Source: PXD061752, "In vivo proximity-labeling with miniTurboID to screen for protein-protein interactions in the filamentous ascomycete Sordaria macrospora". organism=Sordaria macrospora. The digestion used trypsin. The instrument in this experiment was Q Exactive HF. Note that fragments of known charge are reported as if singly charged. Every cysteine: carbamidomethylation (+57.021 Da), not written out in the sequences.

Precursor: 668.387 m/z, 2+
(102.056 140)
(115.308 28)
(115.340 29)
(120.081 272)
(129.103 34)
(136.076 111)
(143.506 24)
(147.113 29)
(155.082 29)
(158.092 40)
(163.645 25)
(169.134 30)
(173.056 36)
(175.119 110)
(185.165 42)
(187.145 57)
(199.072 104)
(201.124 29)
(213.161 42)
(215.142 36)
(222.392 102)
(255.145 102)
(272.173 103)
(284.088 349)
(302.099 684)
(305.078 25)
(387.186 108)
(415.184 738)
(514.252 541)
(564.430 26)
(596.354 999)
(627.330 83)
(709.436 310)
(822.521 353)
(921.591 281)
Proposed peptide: [Formyl]-GSEIVLIPAGVPR
Conf.: 0.85
Close rivals: none
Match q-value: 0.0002; Neutral mass: 1334.759 Da
Peaks accounted for:
102.056 → immonium E
158.092 → y1-NH3
173.056 → b2
175.119 → y1
185.165 → int IV-CO
213.161 → int IV
255.145 → y2-NH3
272.173 → y2
284.088 → b3-H2O
302.099 → b3
387.186 → a4
415.184 → b4
514.252 → b5
596.354 → y6
627.330 → b6
709.436 → y7
822.521 → y8
921.591 → y9